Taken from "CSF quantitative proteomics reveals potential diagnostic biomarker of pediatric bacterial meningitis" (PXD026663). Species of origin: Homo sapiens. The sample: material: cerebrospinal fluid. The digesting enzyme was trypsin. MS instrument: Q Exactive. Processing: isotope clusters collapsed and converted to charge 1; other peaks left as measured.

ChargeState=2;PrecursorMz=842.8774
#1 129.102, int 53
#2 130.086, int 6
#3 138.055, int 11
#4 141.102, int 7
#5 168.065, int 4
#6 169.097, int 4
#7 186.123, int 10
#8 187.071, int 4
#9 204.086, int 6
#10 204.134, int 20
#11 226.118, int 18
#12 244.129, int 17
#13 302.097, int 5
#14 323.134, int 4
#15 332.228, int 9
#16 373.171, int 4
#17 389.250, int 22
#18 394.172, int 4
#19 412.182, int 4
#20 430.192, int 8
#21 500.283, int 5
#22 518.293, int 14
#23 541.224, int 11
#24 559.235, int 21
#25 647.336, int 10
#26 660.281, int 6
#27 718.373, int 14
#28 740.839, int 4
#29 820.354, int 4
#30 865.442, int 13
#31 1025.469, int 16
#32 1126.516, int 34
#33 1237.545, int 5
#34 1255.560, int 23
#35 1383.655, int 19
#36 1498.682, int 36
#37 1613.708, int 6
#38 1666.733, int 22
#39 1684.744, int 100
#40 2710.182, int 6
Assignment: ADDKETC(cam)FAEEGK(cam)K - 0.55; else ADDKETC(cam)FAEEGKK(cam) - 0.15
Fragment assignments for the first candidate: {"129.102": "y(1)-H2O", "130.086": "y(1)-NH3", "187.071": "b(2)", "244.129": "internal DK", "302.097": "b(3)", "332.228": "y(2)", "373.171": "internal DKE", "389.250": "y(3)", "412.182": "b(4)-H2O", "430.192": "b(4)", "500.283": "y(4)-H2O", "518.293": "y(4)", "541.224": "b(5)-H2O", "559.235": "b(5)", "647.336": "y(5)", "660.281": "b(6)", "718.373": "y(6)", "740.839": "y(12)-H2O^2", "865.442": "y(7)", "1025.469": "y(8)", "1126.516": "y(9)", "1237.545": "y(10)-H2O", "1255.560": "y(10)", "1383.655": "y(11)", "1498.682": "y(12)", "1613.708": "y(13)", "1684.744": "parent"}